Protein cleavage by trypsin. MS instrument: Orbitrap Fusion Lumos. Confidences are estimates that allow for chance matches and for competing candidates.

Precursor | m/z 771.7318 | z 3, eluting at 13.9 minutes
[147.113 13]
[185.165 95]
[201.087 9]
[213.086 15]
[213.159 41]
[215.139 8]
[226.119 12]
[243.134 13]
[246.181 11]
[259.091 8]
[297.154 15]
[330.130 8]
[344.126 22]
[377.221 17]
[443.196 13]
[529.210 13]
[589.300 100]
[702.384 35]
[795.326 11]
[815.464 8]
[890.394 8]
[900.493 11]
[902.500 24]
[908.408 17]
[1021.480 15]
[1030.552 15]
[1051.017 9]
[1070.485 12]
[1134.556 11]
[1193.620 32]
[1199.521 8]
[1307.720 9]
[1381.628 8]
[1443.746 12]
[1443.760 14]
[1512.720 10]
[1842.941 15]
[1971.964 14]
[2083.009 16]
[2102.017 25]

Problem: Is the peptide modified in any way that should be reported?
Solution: Negative.

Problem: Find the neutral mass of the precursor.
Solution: That works out to 2312.174 Da: (m/z − 1.00728) × 3.

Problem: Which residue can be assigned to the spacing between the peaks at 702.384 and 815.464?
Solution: Taking the difference yields 113.080, in agreement with leucine or isoleucine (L/I), residue mass 113.084.

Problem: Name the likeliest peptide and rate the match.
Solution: VLEEAEAQHLYQSILPDMVK [near certain, 99%]

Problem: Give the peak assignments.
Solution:
y1	147.113
a2	185.165
internal EA	201.087
internal PD	213.086
b2	213.159
internal LE-CO	215.139
internal LE	243.134
y2	246.181
internal EE	259.091
internal EEA	330.130
internal PDM	344.126
y3	377.221
internal PDMV	443.196
y5	589.300
y6	702.384
y7	815.464
y8	902.500
y9	1030.552
y18 2+	1051.017
y10	1193.620
y12	1443.760
y16	1842.941
y17	1971.964
y18-H2O	2083.009

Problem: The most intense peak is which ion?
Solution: Assignment for m/z 589.300: y5, i.e. the last 5 residues (PDMVK), charge 1+.

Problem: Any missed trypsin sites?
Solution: No missed cleavages.

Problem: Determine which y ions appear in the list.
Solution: y1, y2, y3, y5, y6, y7, y8, y9, y10, y12, y16, y17 and y18.